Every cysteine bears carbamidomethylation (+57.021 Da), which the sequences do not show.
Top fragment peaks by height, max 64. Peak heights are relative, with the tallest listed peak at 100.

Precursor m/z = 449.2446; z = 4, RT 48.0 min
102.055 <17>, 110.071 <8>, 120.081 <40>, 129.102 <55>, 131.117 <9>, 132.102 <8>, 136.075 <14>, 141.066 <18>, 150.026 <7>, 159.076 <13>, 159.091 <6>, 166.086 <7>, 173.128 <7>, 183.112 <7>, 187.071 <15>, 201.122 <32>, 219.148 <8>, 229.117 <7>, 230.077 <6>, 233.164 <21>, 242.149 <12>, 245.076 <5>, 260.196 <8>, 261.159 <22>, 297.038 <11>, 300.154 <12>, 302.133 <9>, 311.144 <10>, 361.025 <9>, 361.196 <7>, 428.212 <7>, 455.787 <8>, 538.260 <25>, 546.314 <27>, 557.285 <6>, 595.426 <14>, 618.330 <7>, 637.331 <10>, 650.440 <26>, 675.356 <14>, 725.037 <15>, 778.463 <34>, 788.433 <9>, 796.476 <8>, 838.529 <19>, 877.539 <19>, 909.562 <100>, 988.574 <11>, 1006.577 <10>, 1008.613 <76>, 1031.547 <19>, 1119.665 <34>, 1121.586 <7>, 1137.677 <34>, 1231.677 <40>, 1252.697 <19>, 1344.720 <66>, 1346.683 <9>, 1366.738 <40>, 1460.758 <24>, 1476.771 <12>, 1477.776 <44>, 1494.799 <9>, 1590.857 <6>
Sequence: ADLQNDEVAFRKFKL
Confidence: 0.99
Runners-up: none in contention
PTMs: none
Formula: C81H128N22O24
Theoretical neutral mass: 1792.9472 Da
Precursor mass error: +1.2 ppm
Intensity explained: 36%
Bonds covered: 9 of 14
Precursor neutral mass: 1792.949 Da
Peak assignments:
* 132.102 = y1 +L
* 260.196 = y2 +K
* 838.529 = y6
* 909.562 = y7 +A
* 1137.677 = y9 +EV
* 1252.697 = y10 +D
* 1366.738 = y11 +N
* 1494.799 = y12 +Q
* 187.071 = b2 +AD
* 300.154 = b3 +L
* 428.212 = b4 +Q
* 1119.665 = y9-H2O
* 675.356 = y11-NH3^2
* 1477.776 = y12-NH3
* 1590.857 = y13-NH3
* 159.076 = a2
* 102.055 = imm. E
* 120.081 = imm. F

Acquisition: Sampled organism(s): Mus musculus. Tissue homogenised in 6M guanidine HCl, proteins precipitated with 80% acetonitrile, HLB micro-elution SPE, reduction and alkylation; nano and normal flow LC-MS/MS on Ultimate 3000 with Q Exactive Plus, data-dependent acquisition, intact peptide search. No protease was used to prepare these peptides.